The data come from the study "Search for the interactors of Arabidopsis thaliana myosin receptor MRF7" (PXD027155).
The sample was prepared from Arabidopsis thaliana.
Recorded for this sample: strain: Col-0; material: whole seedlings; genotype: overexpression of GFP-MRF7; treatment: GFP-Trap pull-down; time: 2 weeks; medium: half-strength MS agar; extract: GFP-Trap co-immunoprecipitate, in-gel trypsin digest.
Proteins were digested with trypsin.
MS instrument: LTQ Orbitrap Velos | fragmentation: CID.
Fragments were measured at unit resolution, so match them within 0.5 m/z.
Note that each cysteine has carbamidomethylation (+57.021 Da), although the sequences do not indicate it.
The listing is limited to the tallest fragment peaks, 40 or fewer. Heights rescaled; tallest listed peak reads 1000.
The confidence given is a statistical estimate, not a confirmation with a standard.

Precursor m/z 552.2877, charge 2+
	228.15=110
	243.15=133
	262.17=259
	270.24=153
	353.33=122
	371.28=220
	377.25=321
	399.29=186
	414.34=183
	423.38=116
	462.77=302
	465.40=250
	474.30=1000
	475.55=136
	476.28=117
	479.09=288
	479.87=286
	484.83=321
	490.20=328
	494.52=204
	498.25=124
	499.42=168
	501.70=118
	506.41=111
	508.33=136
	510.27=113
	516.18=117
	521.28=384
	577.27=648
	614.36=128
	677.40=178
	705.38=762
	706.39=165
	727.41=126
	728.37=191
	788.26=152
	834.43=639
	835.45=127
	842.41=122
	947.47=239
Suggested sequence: GVIEQSLDSR
Estimated confidence: 99%
Also possible: none
PTMs: none
Chemical formula: C45H78N14O18
Theoretical neutral mass: 1102.5619 Da
Mass error: -0.9 ppm
Matched intensity: 58%
Cleavages seen: 7 of 9
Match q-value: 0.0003
Precursor neutral mass: 1102.561 Da
Stretches of unproven order: G1-V2, S9-R10
Peak labels: y8(2+) = 474.30; y6 = 705.38; y5 = 577.27; y7 = 834.43; y4 = 490.20; y3 = 377.25; y2 = 262.17; y8 = 947.47; a4 = 371.28; b4 = 399.29; y6 isotope = 706.39; b3 = 270.24; b6 = 614.36; y7 isotope = 835.45; b7 = 727.41; y6(2+) = 353.33; b8 = 842.41; b5-NH3 = 510.27